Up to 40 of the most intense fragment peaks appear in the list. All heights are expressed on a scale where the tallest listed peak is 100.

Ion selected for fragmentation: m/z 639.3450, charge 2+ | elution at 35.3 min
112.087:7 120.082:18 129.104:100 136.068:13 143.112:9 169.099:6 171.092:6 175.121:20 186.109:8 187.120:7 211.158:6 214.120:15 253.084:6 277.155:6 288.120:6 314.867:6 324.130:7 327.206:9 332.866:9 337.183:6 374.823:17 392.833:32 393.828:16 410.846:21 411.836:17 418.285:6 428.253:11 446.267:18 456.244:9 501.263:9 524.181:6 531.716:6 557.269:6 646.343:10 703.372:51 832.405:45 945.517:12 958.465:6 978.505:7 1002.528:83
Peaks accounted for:
- 175.121: y1 +R
- 446.267: y4 +GTL
- 646.343: y6 +AE
- 945.517: y9 +IEG
- 1002.528: y10 +G
- 703.372: b7
- 832.405: b8 +E
- 428.253: y4-H2O
- 112.087: R-NH3 immonium
- 120.082: F immonium
Potential peptides:
  FKGIEGAEGTLR (almost certain)
Mods: none
Formula: C56H92N16O18
Mass error: -1.6 ppm
Intensity explained: 42%
From protein: Small ribosomal subunit protein bS16 (rpsP, Q8NNX3)
Observed mass: 1276.675 Da
Stretches of unproven order: F1-K2, I4-G6, G9-L11

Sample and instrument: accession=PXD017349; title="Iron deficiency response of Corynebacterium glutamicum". The analysed material came from Corynebacterium glutamicum ATCC 13032. Experimental condition: strain: ATCC 13032; genotype: wild type; material: cells; medium: glucose minimal medium; time: late exponential phase; treatment: regular iron; dose: 36 µM iron. Proteins were cut into peptides with trypsin. The mass spectrometer was TripleTOF 6600.